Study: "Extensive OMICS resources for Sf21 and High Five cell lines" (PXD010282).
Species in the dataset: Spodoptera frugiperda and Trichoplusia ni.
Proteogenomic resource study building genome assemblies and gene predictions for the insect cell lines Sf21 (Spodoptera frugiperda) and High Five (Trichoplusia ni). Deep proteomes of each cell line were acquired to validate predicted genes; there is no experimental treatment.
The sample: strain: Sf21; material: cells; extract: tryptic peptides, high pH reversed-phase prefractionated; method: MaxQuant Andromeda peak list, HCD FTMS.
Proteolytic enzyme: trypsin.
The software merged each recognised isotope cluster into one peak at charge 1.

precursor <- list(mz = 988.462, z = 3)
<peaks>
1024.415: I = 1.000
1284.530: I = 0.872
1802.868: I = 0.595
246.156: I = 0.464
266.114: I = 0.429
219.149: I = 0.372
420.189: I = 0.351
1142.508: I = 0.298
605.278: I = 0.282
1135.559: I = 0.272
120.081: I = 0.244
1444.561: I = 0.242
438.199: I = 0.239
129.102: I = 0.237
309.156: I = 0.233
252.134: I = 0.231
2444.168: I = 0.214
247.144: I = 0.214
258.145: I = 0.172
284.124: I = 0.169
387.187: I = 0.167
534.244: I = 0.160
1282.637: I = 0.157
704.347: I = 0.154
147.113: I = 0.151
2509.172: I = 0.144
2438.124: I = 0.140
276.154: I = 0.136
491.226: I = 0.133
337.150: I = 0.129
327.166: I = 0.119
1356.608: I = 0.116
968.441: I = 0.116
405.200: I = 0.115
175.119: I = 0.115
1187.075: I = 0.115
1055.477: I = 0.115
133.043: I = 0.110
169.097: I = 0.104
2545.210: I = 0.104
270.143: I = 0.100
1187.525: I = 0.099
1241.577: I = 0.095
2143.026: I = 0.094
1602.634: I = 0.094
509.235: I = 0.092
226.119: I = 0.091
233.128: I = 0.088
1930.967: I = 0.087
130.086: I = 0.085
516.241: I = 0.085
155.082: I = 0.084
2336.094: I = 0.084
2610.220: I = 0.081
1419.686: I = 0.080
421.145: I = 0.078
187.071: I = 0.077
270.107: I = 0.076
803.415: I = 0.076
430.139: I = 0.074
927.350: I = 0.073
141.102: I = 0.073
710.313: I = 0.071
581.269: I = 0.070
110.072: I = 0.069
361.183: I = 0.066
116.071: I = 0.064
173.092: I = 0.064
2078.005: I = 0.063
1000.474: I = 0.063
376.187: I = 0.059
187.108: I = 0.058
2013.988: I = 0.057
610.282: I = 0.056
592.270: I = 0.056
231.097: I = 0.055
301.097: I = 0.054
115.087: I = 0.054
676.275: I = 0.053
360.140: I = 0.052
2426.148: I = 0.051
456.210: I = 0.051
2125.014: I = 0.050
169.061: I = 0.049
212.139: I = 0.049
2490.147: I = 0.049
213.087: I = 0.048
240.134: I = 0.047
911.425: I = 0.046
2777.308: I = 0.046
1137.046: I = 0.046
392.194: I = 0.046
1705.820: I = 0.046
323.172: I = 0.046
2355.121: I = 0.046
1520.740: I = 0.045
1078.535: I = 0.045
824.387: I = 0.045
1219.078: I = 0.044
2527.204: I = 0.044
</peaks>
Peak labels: 1802.87 = y16 | 266.11 = b3-H2O | 605.28 = y5 | 1135.56 = y10 | 120.08 = imm(F) | 438.20 = b5-H2O | 129.10 = y1-H2O | 252.13 = internal PAT-H2O | 2444.17 = y22-CH4SO | 258.15 = y2-H2O | 284.12 = b3 | 387.19 = y3-H2O | 534.24 = y4 | 1282.64 = y11 | 704.35 = y6 | 147.11 = y1 | 276.15 = y2 | 337.15 = b4-H2O | 327.17 = internal GPAT | 405.20 = y3 | 1187.08 = y21-CH4SO++ | 2545.21 = y23-CH4SO | 270.14 = internal PAT | 509.24 = b6-H2O | 226.12 = internal GPA | 1930.97 = y17 | 130.09 = y1-NH3 | 2336.09 = y20 | 1419.69 = y12 | 187.07 = b2 | 803.42 = y7 | 110.07 = imm(H) | 2078.01 = y18 | 610.28 = b7-H2O | 360.14 = internal TEE | 456.21 = b5 | 169.06 = b2-H2O | 2490.15 = y22-H2O | 2777.31 = y25 | 1705.82 = y15 | 1520.74 = y13 | 1078.54 = y9 | 1219.08 = y21++
Call: EGPATATEEM(ox)KPGQTHFGFQVVAEEEK - 99%
Mods: oxidation on M10
Chemical formula: C128H195N33O46S
Share of listed intensity explained: 44%
Bonds covered: 21 of 26
Precursor neutral mass: 2962.364 Da
Order not shown by the fragments: E1-G2, A4-T5, G13-Q14, F19-Q20